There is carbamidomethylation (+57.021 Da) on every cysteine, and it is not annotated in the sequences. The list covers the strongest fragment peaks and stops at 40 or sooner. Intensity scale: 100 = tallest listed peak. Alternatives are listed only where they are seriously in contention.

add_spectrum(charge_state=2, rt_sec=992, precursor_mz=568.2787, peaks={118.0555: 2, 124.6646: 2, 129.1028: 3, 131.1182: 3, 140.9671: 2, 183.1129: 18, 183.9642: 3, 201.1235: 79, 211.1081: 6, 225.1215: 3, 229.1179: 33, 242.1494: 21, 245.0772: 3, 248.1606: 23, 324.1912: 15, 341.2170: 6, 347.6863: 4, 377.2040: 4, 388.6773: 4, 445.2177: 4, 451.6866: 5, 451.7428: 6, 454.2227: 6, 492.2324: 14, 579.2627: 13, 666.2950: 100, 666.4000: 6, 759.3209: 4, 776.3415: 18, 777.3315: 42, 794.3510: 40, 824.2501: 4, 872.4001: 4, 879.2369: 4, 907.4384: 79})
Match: EVLQSSDETK
Match probability: 0.99
Modified residues: none; Chemical formula: C46H78N12O21; Calculated monoisotopic mass: 1134.5404 Da; Intensity explained: 88%; Cleavages seen: 7 of 9
Assigned peaks: 666.2950 [y(6)], 201.1235 [a(2)], 907.4384 [y(8)], 777.3315 [y(7)-NH3], 794.3510 [y(7)], 229.1179 [b(2)], 248.1606 [y(2)], 242.1494 [int LQ], 776.3415 [y(7)-H2O], 324.1912 [b(3)-H2O], 492.2324 [y(4)], 579.2627 [y(5)], 211.1081 [b(2)-H2O], 341.2170 [int VLQ], 454.2227 [y(8)++], 377.2040 [y(3)], 388.6773 [y(7)-H2O++], 445.2177 [y(8)-H2O++], 129.1028 [y(1)-H2O], 245.0772 [int DE]

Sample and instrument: The sample derives from Homo sapiens. Which fragmentation method? HCD.